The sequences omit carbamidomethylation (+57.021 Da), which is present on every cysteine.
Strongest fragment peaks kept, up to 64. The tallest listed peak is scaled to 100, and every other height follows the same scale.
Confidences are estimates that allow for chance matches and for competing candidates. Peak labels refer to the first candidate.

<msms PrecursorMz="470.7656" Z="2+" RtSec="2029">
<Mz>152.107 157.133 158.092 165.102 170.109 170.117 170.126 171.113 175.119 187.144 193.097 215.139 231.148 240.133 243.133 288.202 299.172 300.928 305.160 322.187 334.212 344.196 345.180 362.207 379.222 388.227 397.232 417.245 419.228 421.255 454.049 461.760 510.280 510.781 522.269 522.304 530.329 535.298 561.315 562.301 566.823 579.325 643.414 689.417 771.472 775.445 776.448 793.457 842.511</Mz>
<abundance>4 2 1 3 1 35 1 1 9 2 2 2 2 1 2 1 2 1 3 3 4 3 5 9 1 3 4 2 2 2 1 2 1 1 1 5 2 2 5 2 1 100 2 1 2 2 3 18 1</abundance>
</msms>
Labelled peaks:
mz,ion
579.325,y5
793.457,y6
175.119,y1
362.207,b2
561.315,y5-H2O
522.304,y4
345.180,b2-NH3
397.232,y6²⁺
334.212,a2
305.160,y2-NH3
388.227,y6-H2O²⁺
322.187,y2
344.196,b2-H2O
421.255,y3
562.301,y5-NH3
461.760,prec-H2O²⁺
419.228,b3
775.445,y6-H2O
158.092,y1-NH3
Candidates:
1) FK(+86.04)GTVFR, 0.90
Modified residues: hydroxyisobutyrylation on K2; Formula: C45H69N11O11; Precursor error: -1.2 ppm; Explained intensity: 68%; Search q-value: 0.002; Precursor neutral mass: 939.517 Da

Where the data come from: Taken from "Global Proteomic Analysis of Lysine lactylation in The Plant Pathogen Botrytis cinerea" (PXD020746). Sample details: organism: Botrytis cinerea; strain: B05.10; material: mycelium; genotype: wild type; medium: YEPD; extract: anti-lactyllysine enriched tryptic peptides. Digestion was done with trypsin. Instrument used: Q Exactive HF. Fragmentation used: HCD.